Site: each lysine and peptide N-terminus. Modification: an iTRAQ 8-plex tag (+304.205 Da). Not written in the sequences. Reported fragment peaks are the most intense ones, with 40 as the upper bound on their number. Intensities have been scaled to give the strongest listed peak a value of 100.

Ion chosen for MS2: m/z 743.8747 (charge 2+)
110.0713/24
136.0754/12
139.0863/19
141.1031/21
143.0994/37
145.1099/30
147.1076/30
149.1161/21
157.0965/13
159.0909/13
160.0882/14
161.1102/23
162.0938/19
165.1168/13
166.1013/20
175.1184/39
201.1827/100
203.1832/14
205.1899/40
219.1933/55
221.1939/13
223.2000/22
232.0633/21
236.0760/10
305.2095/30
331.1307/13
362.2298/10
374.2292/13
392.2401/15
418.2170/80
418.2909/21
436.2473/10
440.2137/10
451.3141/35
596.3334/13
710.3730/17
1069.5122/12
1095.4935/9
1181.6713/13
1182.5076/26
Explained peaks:
175.1184	y1 +R
418.2170	y3 +WG
1095.4935	y9
392.2401	b1 +S
596.3334	b3 +FG
710.3730	b4 +N
1069.5122	b7 +PFD
159.0909	Imm-W
305.2095	cleaved tag
Call: SFGNPFDWGR [very strong, 99%]
Molecular formula: C62[13C]7H95N18[15N]O18
Calculated mass: 1485.7308 Da
Mass error: +2.7 ppm
Explained intensity: 24%
Measured neutral mass: 1485.735 Da
Order not fixed by the main ion series: F2-G3, P5-D7, W8-G9

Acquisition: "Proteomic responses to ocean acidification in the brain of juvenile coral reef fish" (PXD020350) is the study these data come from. Sample origin: Acanthochromis polyacanthus. Experimental condition: material: whole brain; time: juvenile, 5 weeks old; extract: protein, tryptic peptides, SCX fractionated; mixed channels: control and elevated CO2 (short-term, long-term, inter-generational) for sensitive and tolerant parental phenotypes. Proteins were proteolysed with trypsin. The spectra were recorded on Q Exactive HF.